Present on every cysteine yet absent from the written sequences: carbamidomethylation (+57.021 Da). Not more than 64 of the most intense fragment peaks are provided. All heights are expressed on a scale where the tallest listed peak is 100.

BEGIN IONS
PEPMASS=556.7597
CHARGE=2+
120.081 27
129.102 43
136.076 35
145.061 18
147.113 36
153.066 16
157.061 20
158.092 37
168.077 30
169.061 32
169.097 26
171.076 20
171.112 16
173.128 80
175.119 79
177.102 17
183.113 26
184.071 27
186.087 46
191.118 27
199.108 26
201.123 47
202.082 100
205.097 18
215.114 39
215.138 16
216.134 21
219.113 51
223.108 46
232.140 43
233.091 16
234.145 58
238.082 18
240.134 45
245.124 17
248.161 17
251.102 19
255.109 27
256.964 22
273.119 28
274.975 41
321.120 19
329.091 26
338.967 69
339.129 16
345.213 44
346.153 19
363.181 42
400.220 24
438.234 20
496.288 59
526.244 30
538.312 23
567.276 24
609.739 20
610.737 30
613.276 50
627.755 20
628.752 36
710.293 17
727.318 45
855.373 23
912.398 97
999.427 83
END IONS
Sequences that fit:
1. LSGGANSYMGR (confident, 99%)
Mods: none
Molecular formula: C45H73N15O16S
Theoretical neutral mass: 1111.5080 Da
Mass error: -2.9 ppm
Bonds covered: 9 of 10
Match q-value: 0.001
Protein match: Low-density lipoprotein receptor-related protein 4 (MGAL_10B056357, A0A8B6F3V9)
Position in protein: 1051-1061
Measured neutral mass: 1111.505 Da
Order not fixed by the main ion series: G4-A5
Fragment ions:
202.082 → internal SGG
912.398 → y9+
999.427 → y10+
173.128 → a2+
175.119 → y1+
613.276 → y5+
201.123 → b2+
186.087 → internal GGA
727.318 → y6+
240.134 → b3-H2O+
232.140 → y2+
363.181 → y3+
215.114 → y2-NH3+
158.092 → y1-NH3+
136.076 → Y immonium
526.244 → y4+
273.119 → internal ANS
184.071 → internal SGG-H2O
255.109 → internal ANS-H2O
183.113 → b2-H2O+
855.373 → y8+
346.153 → y3-NH3+
710.293 → y6-NH3+

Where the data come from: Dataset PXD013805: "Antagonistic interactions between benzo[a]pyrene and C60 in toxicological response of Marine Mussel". The material is from Mytilus galloprovincialis. Recorded for this sample: material: digestive gland. Proteolytic enzyme: trypsin. Instrument of acquisition: LTQ Orbitrap Velos.